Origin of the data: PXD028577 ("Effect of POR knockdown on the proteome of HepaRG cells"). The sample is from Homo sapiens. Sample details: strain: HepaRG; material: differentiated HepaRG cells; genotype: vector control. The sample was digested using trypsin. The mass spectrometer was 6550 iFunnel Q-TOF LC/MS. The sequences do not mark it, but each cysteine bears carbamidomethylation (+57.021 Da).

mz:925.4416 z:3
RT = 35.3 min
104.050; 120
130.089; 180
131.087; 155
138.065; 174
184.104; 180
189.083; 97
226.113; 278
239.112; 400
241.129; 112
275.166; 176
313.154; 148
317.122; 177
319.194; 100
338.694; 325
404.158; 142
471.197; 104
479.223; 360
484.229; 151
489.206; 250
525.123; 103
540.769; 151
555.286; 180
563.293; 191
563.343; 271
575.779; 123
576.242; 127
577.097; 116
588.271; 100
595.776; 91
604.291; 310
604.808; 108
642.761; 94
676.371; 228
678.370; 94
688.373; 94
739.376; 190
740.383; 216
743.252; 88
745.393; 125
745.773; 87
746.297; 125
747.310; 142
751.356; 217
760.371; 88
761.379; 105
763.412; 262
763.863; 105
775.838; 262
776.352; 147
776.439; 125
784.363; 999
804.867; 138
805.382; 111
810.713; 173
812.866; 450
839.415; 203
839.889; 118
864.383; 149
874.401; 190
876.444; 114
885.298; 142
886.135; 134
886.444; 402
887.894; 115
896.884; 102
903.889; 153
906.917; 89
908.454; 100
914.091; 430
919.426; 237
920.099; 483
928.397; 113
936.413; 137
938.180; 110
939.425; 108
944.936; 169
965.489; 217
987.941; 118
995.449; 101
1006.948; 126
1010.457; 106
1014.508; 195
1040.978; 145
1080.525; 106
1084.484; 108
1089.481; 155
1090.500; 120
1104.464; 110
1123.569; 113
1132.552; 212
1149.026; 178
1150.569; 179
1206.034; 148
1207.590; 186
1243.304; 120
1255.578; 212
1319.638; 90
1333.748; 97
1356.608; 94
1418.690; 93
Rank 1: HTGPGILSMANAGPNTN[-17.0265]GSQFFICTAK, 0.65; else something unlisted, 0.35
Observed mass: 2773.303 Da
Fragment assignments: 104.050 is M immonium; 130.089 is y1-NH3; 239.112 is b2; 319.194 is y3; 338.694 is b7²⁺; 404.158 is internal SMAN; 479.223 is y4; 563.293 is b6; 575.779 is b12²⁺; 595.776 is b13-NH3²⁺; 604.291 is b13²⁺; 676.371 is b7; 739.376 is y6; 745.393 is b8-H2O; 751.356 is b16-H2O²⁺; 760.371 is b16²⁺; 763.412 is b8; 775.838 is y14-NH3²⁺; 784.363 is y14²⁺; 812.866 is y15²⁺; 839.889 is y16-NH3²⁺; 876.444 is b9-H2O; 886.444 is y7; 896.884 is y17-NH3²⁺; 919.426 is p-H2O³⁺; 936.413 is b20-NH3²⁺; 944.936 is b20²⁺; 965.489 is b10; 1014.508 is y8; 1040.978 is y20-H2O²⁺; 1132.552 is b12-H2O; 1150.569 is b12; 1207.590 is b13; 1255.578 is y11; 1356.608 is y12; 1418.690 is b15